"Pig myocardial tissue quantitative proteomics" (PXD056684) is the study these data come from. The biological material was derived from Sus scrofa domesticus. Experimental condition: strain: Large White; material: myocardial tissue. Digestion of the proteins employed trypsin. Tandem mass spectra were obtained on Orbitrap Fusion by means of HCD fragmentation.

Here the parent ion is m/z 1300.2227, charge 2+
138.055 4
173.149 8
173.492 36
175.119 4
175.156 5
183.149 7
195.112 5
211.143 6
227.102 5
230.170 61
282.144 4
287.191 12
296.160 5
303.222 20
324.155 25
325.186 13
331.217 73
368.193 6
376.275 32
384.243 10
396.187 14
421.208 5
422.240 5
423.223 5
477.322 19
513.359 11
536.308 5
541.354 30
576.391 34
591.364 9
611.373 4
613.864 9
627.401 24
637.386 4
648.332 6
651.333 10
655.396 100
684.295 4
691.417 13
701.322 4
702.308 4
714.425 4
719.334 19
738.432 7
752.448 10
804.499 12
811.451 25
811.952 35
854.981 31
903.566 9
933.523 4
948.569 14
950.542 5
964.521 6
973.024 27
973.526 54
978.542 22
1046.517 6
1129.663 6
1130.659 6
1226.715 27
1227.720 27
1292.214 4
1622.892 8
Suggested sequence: (+229.16)-TPLNPPEPPSNPPEVLDVTK(+229.16)
How sure: 99%
Chemical formula: C112[13C]8H193N25[15N]2O36
Calculated monoisotopic mass: 2598.4311 Da
Precursor error: -0.1 ppm
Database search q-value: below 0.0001
Matched peaks: 183.15 = internal-PL-CO | 195.11 = internal-PP | 211.14 = internal-PL | 227.10 = internal-PE | 230.17 = whole tag | 282.14 = internal-PPS | 303.22 = a(1) | 324.16 = internal-PPE | 325.19 = internal-PLN | 331.22 = b(1) | 376.28 = y(1) | 396.19 = internal-PPSN | 421.21 = internal-PPEP | 422.24 = internal-PLNP | 423.22 = internal-PPEV | 477.32 = y(2) | 513.36 = a(3) | 536.31 = internal-PPEVL | 541.35 = b(3) | 576.39 = y(3) | 627.40 = a(4) | 637.39 = b(4)-H2O | 648.33 = internal-PLNPPE | 651.33 = internal-PPEVLD | 655.40 = b(4) | 691.42 = y(4) | 752.45 = b(5) | 804.50 = y(5) | 811.45 = y(13) 2+ | 811.95 = y(13) 2+ 13C | 903.57 = y(6) | 950.54 = a(7) | 973.02 = y(16) 2+ | 973.53 = y(16) 2+ 13C | 978.54 = b(7) | 1129.66 = y(8) | 1130.66 = y(8) 13C | 1226.72 = y(9) | 1227.72 = y(9) 13C